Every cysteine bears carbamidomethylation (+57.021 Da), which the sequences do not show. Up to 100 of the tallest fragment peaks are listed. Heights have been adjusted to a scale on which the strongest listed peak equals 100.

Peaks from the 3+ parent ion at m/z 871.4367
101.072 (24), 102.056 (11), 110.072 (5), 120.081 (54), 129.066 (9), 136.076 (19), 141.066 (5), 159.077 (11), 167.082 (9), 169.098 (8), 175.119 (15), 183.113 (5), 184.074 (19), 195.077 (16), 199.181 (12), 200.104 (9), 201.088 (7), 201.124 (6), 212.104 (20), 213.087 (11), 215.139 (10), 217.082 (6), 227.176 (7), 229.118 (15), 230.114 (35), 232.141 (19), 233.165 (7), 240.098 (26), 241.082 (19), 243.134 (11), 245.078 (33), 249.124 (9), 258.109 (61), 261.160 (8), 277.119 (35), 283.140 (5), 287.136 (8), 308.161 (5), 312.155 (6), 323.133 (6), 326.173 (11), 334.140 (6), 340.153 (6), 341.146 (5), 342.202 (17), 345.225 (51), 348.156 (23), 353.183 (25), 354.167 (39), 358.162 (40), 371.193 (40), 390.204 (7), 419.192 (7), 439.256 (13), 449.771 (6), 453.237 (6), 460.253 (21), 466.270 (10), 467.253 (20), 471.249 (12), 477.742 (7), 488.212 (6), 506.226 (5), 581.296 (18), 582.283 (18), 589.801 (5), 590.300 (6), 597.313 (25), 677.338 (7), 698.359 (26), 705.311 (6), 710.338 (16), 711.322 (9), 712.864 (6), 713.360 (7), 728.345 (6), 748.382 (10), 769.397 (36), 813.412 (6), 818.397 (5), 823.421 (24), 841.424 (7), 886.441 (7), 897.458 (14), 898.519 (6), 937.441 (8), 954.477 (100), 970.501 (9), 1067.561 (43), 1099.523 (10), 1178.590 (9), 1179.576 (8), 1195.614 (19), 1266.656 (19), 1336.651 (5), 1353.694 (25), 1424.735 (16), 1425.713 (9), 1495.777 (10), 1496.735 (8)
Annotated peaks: a1 (101.072), imm. E (102.056), imm. H (110.072), imm. F (120.081), int. AS-18 (141.066), int. AS (159.077), y1 (175.119), int. LL-28 (199.181), int. AQ (200.104), int. EA (201.088), int. LD-28 (201.124), int. EL-28 (215.139), int. DE-28 (217.082), int. LL (227.176), int. LD (229.118), a2 (230.114), y2 (232.141), int. IF-28 (233.165), b2-18 (240.098), b2-17 (241.082), int. EL (243.134), int. DE (245.078), int. FE-28 (249.124), b2 (258.109), int. IF (261.160), int. FE (277.119), int. SAQ (287.136), int. LDE-18 (340.153), int. LLD (342.202), y3 (345.225), int. FEA (348.156), b3-18 (353.183), b3-17 (354.167), int. LDE (358.162), b3 (371.193), int. EIF (390.204), int. FEAA (419.192), y4 (460.253), b4-18 (466.270), b4-17 (467.253), int. ELLD (471.249), y9^2 (477.742), b5-18 (581.296), b5-17 (582.283), y11-17^2 (589.801), y11-17^2+i (590.300), y5 (597.313), y6 (698.359), b6-18 (710.338), b6-17 (711.322), y14^2 (712.864), y14^2+i (713.360), b6 (728.345), y15^2 (748.382), y7 (769.397), b7-18 (823.421), b7 (841.424), y17^2 (886.441), y8 (897.458), y9-17 (937.441), y9 (954.477), y10 (1067.561), b9-18 (1099.523), y11-17 (1178.590), y11 (1195.614), y12 (1266.656), y13-17 (1336.651), y13 (1353.694), y14 (1424.735), y15 (1495.777)
Matches:
* QELLDEIFEAASAQLGQATHDLGR, 0.99
Modifications: none
Chemical formula: C112H178N32O40
Theoretical neutral mass: 2611.2878 Da
Explained intensity: 83%
Backbone bonds with an ion: 19 of 23
Protein's organism: Neurospora crassa

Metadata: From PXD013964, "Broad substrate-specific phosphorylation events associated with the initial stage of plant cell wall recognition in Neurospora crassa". This sample is of Neurospora crassa origin. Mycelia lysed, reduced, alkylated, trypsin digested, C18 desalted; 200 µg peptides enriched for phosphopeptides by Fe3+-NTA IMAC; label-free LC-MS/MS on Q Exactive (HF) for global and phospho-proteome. Recorded for this sample: strain: FGSC 2489; genotype: wild type; medium: Vogel's salts, pre-grown on 2% sucrose; treatment: D-galacturonic acid + L-rhamnose; dose: 1 mM each; time: 2 minute. Peptides were produced with trypsin as the protease.